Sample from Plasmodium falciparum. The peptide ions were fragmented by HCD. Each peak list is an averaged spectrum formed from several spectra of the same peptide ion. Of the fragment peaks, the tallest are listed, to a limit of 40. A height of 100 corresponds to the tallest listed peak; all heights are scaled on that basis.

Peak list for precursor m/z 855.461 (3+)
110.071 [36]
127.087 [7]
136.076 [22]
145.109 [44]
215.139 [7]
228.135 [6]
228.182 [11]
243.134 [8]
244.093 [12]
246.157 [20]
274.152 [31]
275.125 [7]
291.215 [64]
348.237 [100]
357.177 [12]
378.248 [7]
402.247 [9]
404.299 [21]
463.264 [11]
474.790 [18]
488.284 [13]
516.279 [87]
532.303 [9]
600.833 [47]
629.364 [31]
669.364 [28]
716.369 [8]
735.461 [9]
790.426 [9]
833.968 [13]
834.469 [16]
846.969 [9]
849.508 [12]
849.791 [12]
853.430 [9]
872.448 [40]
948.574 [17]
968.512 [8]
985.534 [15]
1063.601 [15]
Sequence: (+144.10)-ELEINEILEHHDVNK(+144.10)DGK(+144.10)
Confidence: near certain, 99%
Modified residues: an iTRAQ 4-plex tag on the N-terminus, an iTRAQ 4-plex tag on K15 and an iTRAQ 4-plex tag on K18
Chemical formula: C103[13C]9H182N29[15N]3O36
Monoisotopic mass: 2563.3608 Da
Cleavages seen: 14 of 17
Source protein: Endoplasmic reticulum-resident calcium binding protein (ERC, Q8IIR7)
Location: 174-191
Protein's organism: Plasmodium falciparum
Matched peaks:
110.071 [36] "imm(H)"
127.087 [7] "?"
136.076 [22] "?"
145.109 [44] "intact tag"
215.139 [7] "int LE-CO"
228.135 [6] "int IN"
228.182 [11] "?"
243.134 [8] "int LE"
244.093 [12] "int NE"
246.157 [20] "a1"
274.152 [31] "b1"
275.125 [7] "int HH"
291.215 [64] "y1"
348.237 [100] "y2"
357.177 [12] "int EIN"
378.248 [7] "?"
402.247 [9] "?"
404.299 [21] "?"
463.264 [11] "y3"
474.790 [18] "y6++"
488.284 [13] "a3"
516.279 [87] "b3"
532.303 [9] "y7++"
600.833 [47] "y8++"
629.364 [31] "b4"
669.364 [28] "y9++"
716.369 [8] "?"
735.461 [9] "y4"
790.426 [9] "y11++"
833.968 [13] "?"
834.469 [16] "?"
846.969 [9] "y12++"
849.508 [12] "y5"
849.791 [12] "precursor-NH3+++"
853.430 [9] "?"
872.448 [40] "b6"
948.574 [17] "y6"
968.512 [8] "y14++"
985.534 [15] "b7"
1063.601 [15] "y7"